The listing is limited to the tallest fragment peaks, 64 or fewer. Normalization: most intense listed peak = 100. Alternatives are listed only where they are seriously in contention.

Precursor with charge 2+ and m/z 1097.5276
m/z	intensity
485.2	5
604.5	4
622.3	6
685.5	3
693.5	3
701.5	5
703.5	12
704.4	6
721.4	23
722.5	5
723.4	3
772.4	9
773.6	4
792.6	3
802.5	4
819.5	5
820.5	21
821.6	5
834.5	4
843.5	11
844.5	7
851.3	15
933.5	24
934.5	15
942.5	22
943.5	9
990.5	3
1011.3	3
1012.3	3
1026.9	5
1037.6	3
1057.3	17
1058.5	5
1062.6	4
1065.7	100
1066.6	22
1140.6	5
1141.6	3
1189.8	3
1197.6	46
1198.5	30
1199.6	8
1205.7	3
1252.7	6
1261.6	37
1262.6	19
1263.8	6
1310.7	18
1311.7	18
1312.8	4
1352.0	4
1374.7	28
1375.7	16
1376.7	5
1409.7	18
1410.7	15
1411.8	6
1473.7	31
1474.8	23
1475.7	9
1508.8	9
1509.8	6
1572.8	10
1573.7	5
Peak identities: 485.2 -> y3, 622.3 -> b6, 693.5 -> a7, 701.5 -> y5, 703.5 -> b7-18, 721.4 -> b7, 722.5 -> b7 isotope, 772.4 -> y6, 773.6 -> y6 isotope, 802.5 -> b8-18, 820.5 -> b8, 821.6 -> b8 isotope, 843.5 -> y7, 844.5 -> y7 isotope, 933.5 -> b9, 934.5 -> b9 isotope, 942.5 -> y8, 943.5 -> y8 isotope, 990.5 -> b10, 1252.7 -> b12, 1261.6 -> y11, 1262.6 -> y11 isotope, 1374.7 -> y12, 1375.7 -> y12 isotope, 1473.7 -> y13, 1474.8 -> y13 isotope, 1572.8 -> y14, 1573.7 -> y14 isotope
Interpretation: AGYSDKVVIGM[+15.9949]DVAASEFYR (very strong)
Mass error: -0.3 ppm; Bonds covered: 10 of 19; From protein: Alpha-enolase (ENO1, P51913); Residues: 234-253; Organism: Gallus gallus; Order not shown by the fragments: A1-K6, M11-D12, S16-E17, F18-R20

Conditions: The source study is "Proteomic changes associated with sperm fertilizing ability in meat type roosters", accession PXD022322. The biological material was derived from Gallus gallus. The peptides result from digestion with trypsin. The peptides were measured on LTQ Orbitrap Velos. Expect fragment mass errors of up to 0.5 m/z.